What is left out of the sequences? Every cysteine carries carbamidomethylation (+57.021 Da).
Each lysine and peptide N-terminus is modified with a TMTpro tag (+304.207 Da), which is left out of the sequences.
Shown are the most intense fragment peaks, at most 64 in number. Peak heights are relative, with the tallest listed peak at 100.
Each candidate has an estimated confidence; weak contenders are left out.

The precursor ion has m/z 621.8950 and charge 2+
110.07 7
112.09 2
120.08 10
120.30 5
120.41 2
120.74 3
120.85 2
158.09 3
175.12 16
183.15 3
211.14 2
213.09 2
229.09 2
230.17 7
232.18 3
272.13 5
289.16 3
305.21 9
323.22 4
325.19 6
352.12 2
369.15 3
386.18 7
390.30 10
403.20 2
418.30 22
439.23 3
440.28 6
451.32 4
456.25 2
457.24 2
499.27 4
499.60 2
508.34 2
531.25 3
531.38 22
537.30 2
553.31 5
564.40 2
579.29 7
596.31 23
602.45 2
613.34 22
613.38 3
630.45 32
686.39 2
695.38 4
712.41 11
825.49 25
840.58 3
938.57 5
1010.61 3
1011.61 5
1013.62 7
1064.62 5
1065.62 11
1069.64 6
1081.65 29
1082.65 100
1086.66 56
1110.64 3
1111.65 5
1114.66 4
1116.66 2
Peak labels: y1 = 175.12; y2 = 289.16; y3 = 403.20; y5 = 613.34; y6 = 712.41; y7 = 825.49; b1 = 418.30; b2 = 531.38; b3 = 630.45; b5 = 840.58; y1-NH3 = 158.09; y2-NH3 = 272.13; y3-NH3 = 386.18; y5-NH3 = 596.31; y6-NH3 = 695.38; a1 = 390.30; a3 = 602.45; parent-NH3²⁺ = 613.38; internal PLN = 325.19; internal PLNN = 439.23; imm R-NH3 = 112.09; intact tag = 305.21
Ranked matches:
1) IIVPLNNR [almost certain]
Modified residues: only the fixed ones
Elemental formula: C50[13C]7H100N14[15N]2O14
Explained intensity: 41%
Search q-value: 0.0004
Protein match: Immunoglobulin J chain (JCHAIN, P01591)
Residues: 62-69
Taxon: Homo sapiens
Order taken from the database: P4-L5

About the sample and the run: The sample comes from Homo sapiens. Digestion enzyme: trypsin. Mass spectrometer Orbitrap Exploris 480, fragmentation HCD.